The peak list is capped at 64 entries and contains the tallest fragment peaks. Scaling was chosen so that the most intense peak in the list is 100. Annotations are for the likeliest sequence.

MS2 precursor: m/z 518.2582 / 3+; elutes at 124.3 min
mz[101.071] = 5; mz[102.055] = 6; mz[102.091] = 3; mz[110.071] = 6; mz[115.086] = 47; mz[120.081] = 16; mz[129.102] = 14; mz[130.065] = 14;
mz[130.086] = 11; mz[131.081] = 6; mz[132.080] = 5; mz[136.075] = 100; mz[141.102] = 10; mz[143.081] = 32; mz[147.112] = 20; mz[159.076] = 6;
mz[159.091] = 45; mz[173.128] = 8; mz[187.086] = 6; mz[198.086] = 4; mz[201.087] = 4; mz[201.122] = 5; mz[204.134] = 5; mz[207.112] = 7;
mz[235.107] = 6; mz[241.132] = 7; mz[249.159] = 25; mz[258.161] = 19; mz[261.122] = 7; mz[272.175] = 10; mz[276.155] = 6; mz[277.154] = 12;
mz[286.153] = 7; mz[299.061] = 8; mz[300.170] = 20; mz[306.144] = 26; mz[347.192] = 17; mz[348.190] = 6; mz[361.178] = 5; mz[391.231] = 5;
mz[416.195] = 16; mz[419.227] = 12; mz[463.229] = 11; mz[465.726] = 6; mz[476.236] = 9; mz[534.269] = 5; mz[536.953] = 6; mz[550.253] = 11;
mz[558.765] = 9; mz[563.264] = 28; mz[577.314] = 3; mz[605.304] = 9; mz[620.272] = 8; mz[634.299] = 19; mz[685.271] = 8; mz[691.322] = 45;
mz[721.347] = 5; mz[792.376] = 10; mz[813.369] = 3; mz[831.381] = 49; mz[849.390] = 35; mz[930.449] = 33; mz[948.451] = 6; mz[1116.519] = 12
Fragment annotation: {"102.06": "E immonium", "115.09": "a2", "129.10": "y1-H2O", "130.09": "y1-NH3", "131.08": "int GT-CO", "136.08": "Y immonium", "143.08": "b2", "147.11": "y1", "159.08": "int GT", "159.09": "W immonium", "201.09": "int EA", "207.11": "int AY-CO", "235.11": "int AY", "249.16": "int YL-CO", "258.16": "int WV-CO", "272.18": "int LW-CO", "276.16": "y2", "277.15": "int YL", "286.15": "int WV", "300.17": "int LW", "306.14": "b3", "347.19": "y3", "348.19": "int AYL", "391.23": "a4", "416.20": "y9-H2O 2+", "419.23": "b4", "463.23": "int YLW", "465.73": "y10-H2O 2+", "476.24": "y4", "534.27": "int AYLW", "558.77": "y11-H2O 2+", "563.26": "y5", "577.31": "a5", "605.30": "b5", "634.30": "y6", "691.32": "y7", "792.38": "y8", "831.38": "y9-H2O", "849.39": "y9", "930.45": "y10-H2O", "948.45": "y10", "1116.52": "y11-H2O"}
Call: AAYLWVGTGASEAEK (0.99)
Chemical formula: C70H105N17O23; Precursor error: -2.7 ppm; From protein: Gelsolin (GSN, P06396); Organism: Homo sapiens; Neutral mass: 1551.753 Da; Order taken from the database: none

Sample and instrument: The biological material was derived from Homo sapiens. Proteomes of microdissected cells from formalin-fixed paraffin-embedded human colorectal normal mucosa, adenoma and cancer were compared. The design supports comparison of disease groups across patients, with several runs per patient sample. Experimental condition: material: colorectal tissue, microdissected cells (FFPE); clinical group: normal mucosa. For these spectra the fragmentation method was HCD.